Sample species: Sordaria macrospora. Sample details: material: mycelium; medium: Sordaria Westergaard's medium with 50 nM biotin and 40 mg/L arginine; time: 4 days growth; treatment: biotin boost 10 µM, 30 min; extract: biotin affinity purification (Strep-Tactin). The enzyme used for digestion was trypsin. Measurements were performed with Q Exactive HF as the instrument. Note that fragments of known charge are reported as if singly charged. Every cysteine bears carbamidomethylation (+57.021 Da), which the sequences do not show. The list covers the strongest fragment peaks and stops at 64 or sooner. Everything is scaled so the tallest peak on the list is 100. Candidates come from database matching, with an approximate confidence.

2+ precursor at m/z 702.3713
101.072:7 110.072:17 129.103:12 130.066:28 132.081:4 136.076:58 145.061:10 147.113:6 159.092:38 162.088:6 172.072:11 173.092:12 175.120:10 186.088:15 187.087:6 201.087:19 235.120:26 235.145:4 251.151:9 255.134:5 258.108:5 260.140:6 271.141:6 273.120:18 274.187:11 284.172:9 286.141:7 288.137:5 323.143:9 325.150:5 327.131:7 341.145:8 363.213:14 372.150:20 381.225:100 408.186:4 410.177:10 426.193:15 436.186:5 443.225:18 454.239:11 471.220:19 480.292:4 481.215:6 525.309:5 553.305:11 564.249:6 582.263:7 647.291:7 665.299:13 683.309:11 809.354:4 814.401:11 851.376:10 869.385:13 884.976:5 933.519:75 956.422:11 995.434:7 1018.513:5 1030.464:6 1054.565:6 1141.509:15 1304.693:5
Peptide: AEGNVPENLVPHK, probability 99%
Mods: none
Elemental formula: C61H98N18O20
Error: +5.4 ppm
Backbone bonds with an ion: 8 of 12
Organism: Sordaria macrospora
Stretches of unproven order: A1-E2, P6-L9
Matched peaks: H immonium 110.07, y1-H2O 129.10, y1 147.11, a2 173.09, b2 201.09, b3 258.11, internal GNV 271.14, y2 284.17, internal PEN 341.15, y3-H2O 363.21, b4 372.15, y3 381.23, a5 443.23, b5 471.22, y4 480.29, y8 933.52